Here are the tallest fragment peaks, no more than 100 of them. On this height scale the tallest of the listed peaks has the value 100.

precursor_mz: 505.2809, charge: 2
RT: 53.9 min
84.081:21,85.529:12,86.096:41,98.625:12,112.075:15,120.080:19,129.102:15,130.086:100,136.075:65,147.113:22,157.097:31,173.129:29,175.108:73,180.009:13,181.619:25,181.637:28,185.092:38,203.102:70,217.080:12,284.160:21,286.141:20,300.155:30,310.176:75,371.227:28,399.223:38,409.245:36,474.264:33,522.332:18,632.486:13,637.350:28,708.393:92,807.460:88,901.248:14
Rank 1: TTVADIVYK, 99%
Modified residues: none
Chemical formula: C46H76N10O15
Mass error: -1.9 ppm
Cleavages seen: 7 of 8
Order not fixed by the main ion series: none
Ion assignments:
147.113 → y1 +K
310.176 → y2 +Y
409.245 → y3 +V
522.332 → y4 +I
637.350 → y5 +D
708.393 → y6 +A
807.460 → y7 +V
203.102 → b2 +TT
129.102 → y1-H2O
130.086 → y1-NH3
185.092 → b2-H2O
284.160 → b3-H2O
175.108 → a2
286.141 → internal VAD
300.155 → internal ADI
399.223 → internal VADI
84.081 → imm K-NH3
86.096 → imm L/I
136.075 → imm Y

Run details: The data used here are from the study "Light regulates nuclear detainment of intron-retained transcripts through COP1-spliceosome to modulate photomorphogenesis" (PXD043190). The origin of the sample is Arabidopsis thaliana. Conditions of this sample: genotype: DCS2 overexpression (YFP tag); treatment: immunoprecipitation bait DCS2 (YFP tag). The proteins were cleaved with trypsin. The instrument in this experiment was Orbitrap Fusion; ions were fragmented by HCD.